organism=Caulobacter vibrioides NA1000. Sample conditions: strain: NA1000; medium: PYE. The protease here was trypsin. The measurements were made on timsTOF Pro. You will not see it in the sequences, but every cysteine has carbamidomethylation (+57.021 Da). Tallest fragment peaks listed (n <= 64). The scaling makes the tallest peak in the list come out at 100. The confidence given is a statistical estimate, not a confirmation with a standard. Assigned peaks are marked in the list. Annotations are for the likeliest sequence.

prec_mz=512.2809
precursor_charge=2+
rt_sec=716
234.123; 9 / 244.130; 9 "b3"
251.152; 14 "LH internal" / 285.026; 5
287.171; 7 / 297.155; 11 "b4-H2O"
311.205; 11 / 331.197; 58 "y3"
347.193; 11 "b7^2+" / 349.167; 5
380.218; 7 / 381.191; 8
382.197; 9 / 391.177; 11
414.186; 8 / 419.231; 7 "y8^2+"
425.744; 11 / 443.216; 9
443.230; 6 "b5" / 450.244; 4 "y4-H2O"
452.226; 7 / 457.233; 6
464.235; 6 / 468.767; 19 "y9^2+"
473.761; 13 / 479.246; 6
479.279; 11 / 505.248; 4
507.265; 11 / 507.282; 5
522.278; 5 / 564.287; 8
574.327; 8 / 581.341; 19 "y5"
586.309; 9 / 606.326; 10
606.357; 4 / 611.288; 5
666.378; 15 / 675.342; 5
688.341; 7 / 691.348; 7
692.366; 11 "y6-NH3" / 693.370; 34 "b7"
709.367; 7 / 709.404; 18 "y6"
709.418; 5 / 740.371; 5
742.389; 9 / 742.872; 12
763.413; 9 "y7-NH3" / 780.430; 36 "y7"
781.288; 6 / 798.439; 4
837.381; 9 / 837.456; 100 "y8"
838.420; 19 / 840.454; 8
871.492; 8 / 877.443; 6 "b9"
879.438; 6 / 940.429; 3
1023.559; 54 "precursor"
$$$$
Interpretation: SVGAQLHPSK
Confidence: 0.99
Mods: none
Chemical formula: C44H74N14O14
Matched intensity: 54%
Backbone bonds with an ion: 7 of 9
From protein: Long-chain fatty acid transport protein (CCNA_02179, A0A0H3CA13)
Position in protein: 221-230
Precursor neutral mass: 1022.547 Da
Order taken from the database: L6-H7, P8-S9